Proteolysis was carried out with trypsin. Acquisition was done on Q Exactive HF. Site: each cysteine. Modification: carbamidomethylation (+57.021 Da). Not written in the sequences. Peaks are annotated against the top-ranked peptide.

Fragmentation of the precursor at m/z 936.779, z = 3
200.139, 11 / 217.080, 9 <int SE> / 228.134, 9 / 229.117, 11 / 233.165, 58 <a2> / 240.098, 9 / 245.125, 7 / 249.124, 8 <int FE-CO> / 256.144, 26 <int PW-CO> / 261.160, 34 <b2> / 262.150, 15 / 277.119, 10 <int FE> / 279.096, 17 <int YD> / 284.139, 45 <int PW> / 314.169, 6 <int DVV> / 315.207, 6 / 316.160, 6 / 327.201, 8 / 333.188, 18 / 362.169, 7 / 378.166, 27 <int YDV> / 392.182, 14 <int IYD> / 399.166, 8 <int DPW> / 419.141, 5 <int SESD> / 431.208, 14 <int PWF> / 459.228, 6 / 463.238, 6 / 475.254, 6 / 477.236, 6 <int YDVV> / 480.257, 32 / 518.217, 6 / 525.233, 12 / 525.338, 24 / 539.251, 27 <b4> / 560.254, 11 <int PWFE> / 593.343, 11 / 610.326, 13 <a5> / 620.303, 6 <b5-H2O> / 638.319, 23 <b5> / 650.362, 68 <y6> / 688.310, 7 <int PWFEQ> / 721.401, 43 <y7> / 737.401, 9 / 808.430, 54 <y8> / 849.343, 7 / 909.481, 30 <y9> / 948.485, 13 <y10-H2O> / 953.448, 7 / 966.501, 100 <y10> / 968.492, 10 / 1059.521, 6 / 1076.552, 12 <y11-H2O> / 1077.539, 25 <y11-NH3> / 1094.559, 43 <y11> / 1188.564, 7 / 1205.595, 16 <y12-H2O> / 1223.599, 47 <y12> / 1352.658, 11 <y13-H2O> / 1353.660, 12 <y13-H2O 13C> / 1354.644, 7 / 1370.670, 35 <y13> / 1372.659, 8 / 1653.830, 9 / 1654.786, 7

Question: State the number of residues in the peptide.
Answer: Peptide length = 25 residues.

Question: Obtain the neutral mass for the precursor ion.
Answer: Take the m/z, subtract 1.00728, multiply what remains by 3, and you get 2807.315 Da.

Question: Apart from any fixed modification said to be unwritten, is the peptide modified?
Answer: The answer is no.

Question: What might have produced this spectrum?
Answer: {"FIYDVVSESDPWFEQGTSASLFAGR": "near certain, 99%"}